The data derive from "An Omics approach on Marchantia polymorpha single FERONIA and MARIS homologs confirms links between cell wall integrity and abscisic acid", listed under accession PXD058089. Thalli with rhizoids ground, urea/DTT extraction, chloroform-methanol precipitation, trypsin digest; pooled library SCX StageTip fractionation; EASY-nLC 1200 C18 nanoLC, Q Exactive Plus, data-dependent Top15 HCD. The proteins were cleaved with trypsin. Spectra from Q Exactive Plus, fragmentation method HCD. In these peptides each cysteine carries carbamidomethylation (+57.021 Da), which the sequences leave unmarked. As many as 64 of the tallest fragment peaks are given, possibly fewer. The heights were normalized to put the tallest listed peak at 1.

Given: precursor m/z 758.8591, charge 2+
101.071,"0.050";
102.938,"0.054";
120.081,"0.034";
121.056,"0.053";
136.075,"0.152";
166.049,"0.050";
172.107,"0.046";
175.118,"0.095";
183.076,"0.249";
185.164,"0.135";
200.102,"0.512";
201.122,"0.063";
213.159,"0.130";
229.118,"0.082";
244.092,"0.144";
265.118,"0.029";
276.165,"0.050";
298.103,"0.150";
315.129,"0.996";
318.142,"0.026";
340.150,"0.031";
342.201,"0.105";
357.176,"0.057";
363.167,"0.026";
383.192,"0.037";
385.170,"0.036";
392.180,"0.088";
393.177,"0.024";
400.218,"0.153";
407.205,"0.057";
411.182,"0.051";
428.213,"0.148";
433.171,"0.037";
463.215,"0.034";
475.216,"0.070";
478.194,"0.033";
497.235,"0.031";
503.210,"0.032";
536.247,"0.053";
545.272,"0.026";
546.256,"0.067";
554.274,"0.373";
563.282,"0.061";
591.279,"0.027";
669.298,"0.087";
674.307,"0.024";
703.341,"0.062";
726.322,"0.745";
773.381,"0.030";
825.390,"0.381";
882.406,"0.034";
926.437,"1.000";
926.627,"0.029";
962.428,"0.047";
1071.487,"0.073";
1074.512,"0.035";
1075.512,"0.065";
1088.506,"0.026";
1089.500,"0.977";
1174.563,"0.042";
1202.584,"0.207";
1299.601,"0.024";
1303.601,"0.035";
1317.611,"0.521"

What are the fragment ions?
- imm(Q), 101.07
- imm(F), 120.08
- imm(Y), 136.08
- a(2), 172.11
- y(1), 175.12
- b(2)-NH3, 183.08
- b(2), 200.10
- int(TV), 201.12
- int(DL), 229.12
- int(QD), 244.09
- int(YT), 265.12
- y(2), 276.17
- b(3)-NH3, 298.10
- b(3), 315.13
- int(QDL), 357.18
- int(DLY), 392.18
- a(4), 400.22
- y(3), 407.21
- b(4)-NH3, 411.18
- b(4), 428.21
- y(9)-H2O^2+, 536.25
- y(4), 554.27
- a(5), 563.28
- b(5), 591.28
- y(5), 669.30
- b(6)-H2O, 674.31
- y(6), 726.32
- b(7)-H2O, 773.38
- y(7), 825.39
- y(8), 926.44
- y(9)-H2O, 1071.49
- y(9), 1089.50
- y(10), 1202.58
- y(11)-H2O, 1299.60
- y(11), 1317.61

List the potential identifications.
{"AQDLYTVGDFMTR": 0.99}

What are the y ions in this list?
y1, y2, y3, y4, y5, y6, y7, y8, y9, y10 and y11.